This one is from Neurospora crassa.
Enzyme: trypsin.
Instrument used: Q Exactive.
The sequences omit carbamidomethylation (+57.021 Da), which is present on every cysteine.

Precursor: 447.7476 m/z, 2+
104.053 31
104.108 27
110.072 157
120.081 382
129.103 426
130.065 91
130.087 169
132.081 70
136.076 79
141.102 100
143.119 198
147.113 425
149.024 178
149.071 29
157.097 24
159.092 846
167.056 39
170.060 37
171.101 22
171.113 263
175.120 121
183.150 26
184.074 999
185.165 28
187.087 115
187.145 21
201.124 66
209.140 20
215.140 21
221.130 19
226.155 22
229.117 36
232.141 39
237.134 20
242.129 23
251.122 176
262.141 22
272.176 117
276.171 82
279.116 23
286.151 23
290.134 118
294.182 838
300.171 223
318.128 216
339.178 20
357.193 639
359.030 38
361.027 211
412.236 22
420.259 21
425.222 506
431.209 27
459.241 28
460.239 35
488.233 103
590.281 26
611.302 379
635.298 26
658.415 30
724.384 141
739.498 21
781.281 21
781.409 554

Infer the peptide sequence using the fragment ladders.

Precursor neutral mass is 893.481 Da (m/z 447.7476, charge state 2+).

y series, read from the C-terminus, starting from water plus a proton (19.018):
y1 147.113: +128.095 = K
y2 294.182: +147.069 = F
y3 425.222: +131.040 = M
y4 611.302: +186.080 = W
y5 724.384: +113.082 = L/I
y6 781.409: +57.025 = G
From: last y ion; to: whole peptide (MH+); difference: 113.08 = L/I

The peptide assignment is LGLWMFK, for which the calculated mass is 893.483 Da. Telling L from I takes more than these masses.

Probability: 0.99
Labelled peaks: 104.053 M immonium; 120.081 F immonium; 129.103 y1-H2O; 130.087 y1-NH3; 143.119 a2; 147.113 y1; 159.092 W immonium; 171.113 b2; 251.122 internal MF-CO; 272.176 internal LW-CO; 276.171 y2-H2O; 279.116 internal MF; 290.134 internal WM-CO; 294.182 y2; 300.171 internal LW; 318.128 internal WM; 357.193 internal GLW; 425.222 y3; 431.209 internal LWM; 488.233 internal GLWM; 611.302 y4; 724.384 y5; 781.409 y6